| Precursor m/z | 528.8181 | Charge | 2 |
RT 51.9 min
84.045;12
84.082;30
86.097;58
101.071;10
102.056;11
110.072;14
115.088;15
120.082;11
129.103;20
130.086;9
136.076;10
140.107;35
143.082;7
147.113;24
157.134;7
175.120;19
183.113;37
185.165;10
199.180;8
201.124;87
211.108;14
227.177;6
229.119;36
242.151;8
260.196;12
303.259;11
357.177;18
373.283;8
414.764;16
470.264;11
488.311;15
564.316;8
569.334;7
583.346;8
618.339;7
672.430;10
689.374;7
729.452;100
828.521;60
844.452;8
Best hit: EVVGK[+56.0262]DLLK
How sure: 90%
Modified residues: propionylation on K5; Molecular formula: C48H85N11O15; Monoisotopic mass: 1055.6227 Da; Mass error: -1.0 ppm; Backbone bonds with an ion: 7 of 8; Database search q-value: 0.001; Taxon: Homo sapiens
Peaks accounted for: imm. E-H2O (84.045), imm. K-NH3 (84.082), imm. L/I (86.097), a1 (102.056), y1-H2O (129.103), y1-NH3 (130.086), y1 (147.113), int LL-CO (199.180), a2 (201.124), b2-H2O (211.108), int LL (227.177), b2 (229.119), int GK[+56.0262] (242.151), y2 (260.196), int GK[+56.0262]D (357.177), y3 (373.283), y7 2+ (414.764), int GK[+56.0262]DL (470.264), y4 (488.311), b5 (569.334), y5 (672.430), y6 (729.452), y7 (828.521)

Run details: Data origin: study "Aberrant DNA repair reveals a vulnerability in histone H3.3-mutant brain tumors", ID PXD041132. Taxonomy: Homo sapiens. Recorded for this sample: strain: U2OS; material: cells (histone gel bands from total extract). Digest: trypsin. The instrument in this experiment was Q Exactive HF; ions were fragmented by HCD.